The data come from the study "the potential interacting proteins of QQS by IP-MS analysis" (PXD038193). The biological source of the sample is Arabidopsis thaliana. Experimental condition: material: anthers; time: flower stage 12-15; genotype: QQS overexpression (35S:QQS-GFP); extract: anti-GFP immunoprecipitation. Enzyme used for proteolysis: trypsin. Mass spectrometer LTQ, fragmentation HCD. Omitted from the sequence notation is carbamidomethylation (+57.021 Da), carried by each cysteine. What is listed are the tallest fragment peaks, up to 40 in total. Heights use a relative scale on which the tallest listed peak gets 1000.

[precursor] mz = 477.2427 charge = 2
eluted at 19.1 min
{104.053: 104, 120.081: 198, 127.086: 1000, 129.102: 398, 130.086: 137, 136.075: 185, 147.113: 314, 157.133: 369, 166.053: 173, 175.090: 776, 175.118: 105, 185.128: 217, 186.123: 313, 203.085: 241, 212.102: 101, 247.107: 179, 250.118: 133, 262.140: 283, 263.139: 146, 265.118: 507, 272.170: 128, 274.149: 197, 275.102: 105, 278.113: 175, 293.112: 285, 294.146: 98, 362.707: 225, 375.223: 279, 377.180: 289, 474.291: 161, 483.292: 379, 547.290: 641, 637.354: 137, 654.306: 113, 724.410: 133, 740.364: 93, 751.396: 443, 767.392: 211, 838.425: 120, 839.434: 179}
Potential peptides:
- AMNYVIDK	almost certain
Elemental formula: C42H68N10O13S | Monoisotopic mass: 952.4688 Da | Error: +2.1 ppm | Intensity explained: 36% | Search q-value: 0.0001 | Protein: Probable voltage-gated potassium channel subunit beta (KAB1, O23016) | Position in protein: 136-143 | Neutral mass: 952.471 Da | Residues the ladder does not order: A1-M2
Identified fragments: imm. M = 104.053, y1-H2O = 129.102, y1-NH3 = 130.086, imm. Y = 136.075, y1 = 147.113, a2 = 175.090, b2 = 203.085, y2 = 262.140, y3 = 375.223, int. NYV = 377.180, y4 = 474.291, y5 = 637.354, y6 = 751.396